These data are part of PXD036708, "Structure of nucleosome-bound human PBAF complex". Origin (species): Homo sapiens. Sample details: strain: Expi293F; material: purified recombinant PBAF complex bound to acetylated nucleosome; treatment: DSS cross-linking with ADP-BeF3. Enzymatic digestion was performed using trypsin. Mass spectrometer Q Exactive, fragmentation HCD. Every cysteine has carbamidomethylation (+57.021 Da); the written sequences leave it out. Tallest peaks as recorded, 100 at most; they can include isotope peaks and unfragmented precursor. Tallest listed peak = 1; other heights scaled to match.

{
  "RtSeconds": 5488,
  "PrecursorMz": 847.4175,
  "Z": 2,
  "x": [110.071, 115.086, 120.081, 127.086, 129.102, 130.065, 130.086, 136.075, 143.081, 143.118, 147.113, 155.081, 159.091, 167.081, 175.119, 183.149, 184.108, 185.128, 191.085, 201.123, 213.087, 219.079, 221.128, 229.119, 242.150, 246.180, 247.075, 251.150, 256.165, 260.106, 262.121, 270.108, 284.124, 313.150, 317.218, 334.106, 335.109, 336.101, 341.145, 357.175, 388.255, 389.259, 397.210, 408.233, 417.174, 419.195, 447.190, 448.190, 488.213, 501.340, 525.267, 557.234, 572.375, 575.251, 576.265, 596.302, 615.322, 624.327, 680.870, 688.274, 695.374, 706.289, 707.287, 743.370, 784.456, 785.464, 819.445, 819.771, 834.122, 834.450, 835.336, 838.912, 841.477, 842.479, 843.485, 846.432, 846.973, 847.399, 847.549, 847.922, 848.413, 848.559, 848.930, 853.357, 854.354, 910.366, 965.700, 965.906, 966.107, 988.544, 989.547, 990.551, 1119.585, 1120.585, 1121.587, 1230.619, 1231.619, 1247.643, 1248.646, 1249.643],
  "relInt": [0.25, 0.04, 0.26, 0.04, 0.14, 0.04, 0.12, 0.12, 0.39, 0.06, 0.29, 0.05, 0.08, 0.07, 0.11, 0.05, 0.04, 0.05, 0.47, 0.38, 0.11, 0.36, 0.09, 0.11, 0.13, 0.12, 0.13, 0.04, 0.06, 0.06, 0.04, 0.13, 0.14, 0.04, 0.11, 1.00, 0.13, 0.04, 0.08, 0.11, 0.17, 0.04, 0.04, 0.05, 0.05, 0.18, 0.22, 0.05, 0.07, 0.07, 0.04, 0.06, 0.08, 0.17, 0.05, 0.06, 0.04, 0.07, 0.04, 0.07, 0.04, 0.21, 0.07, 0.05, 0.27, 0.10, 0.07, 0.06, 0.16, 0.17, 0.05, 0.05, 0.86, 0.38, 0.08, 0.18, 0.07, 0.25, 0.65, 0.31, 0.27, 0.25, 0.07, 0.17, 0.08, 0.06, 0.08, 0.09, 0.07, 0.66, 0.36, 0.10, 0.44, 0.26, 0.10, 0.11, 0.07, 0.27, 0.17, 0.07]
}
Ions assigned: y(1) (147.113) | y(2) (246.180) | y(3) (317.218) | y(4) (388.255) | y(5) (501.340) | y(6) (572.375) | y(8) (784.456) | y(9) (841.477) | y(10) (988.544) | y(11) (1119.585) | y(12) (1247.643) | y(12)++ (624.327) | y(13)++ (680.870) | b(2) (219.079) | b(3) (334.106) | b(4) (447.190) | b(5) (575.251) | b(6) (706.289) | b(7) (853.357) | y(1)-H2O (129.102) | y(1)-NH3 (130.086) | y(12)-NH3 (1230.619) | y(12)-H2O++ (615.322) | b(5)-H2O (557.234) | b(6)-H2O (688.274) | a(2) (191.085) | a(4) (419.195) | int(AA-CO) (115.086) | int(GP-CO) (127.086) | int(AA) (143.081) | int(GP) (155.081) | int(AL) (185.128) | int(DI-CO) (201.123) | int(PD) (213.087) | int(DI) (229.119) | int(IQ) (242.150) | int(MD) (247.075) | int(ALA) (256.165) | int(QM) (260.106) | int(GPD) (270.108) | int(PDA) (284.124) | int(GPDA) (341.145) | int(DIQ) (357.175) | int(PDAL) (397.210) | int(FGPD) (417.174) | int(MDIQ) (488.213) | imm. F (120.081) | b(3) 13C (335.109) | y(4) 13C (389.259) | b(4) 13C (448.190) | b(6) 13C (707.287) | y(8) 13C (785.464) | y(9) 13C (842.479) | y(9) 13C2 (843.485) | b(7) 13C (854.354) | y(10) 13C (989.547) | y(10) 13C2 (990.551) | y(11) 13C (1120.585) | y(11) 13C2 (1121.587) | y(12)-NH3 13C (1231.619) | y(12) 13C (1248.646) | y(12) 13C2 (1249.643)
Call: SMDIQMFGPDALAAVK
ID confidence: confident
Molecular formula: C74H120N18O23S2
Calculated mass: 1692.8215 Da
Error: -0.6 ppm
Matched intensity: 73%
Backbone bonds with an ion: 13 of 15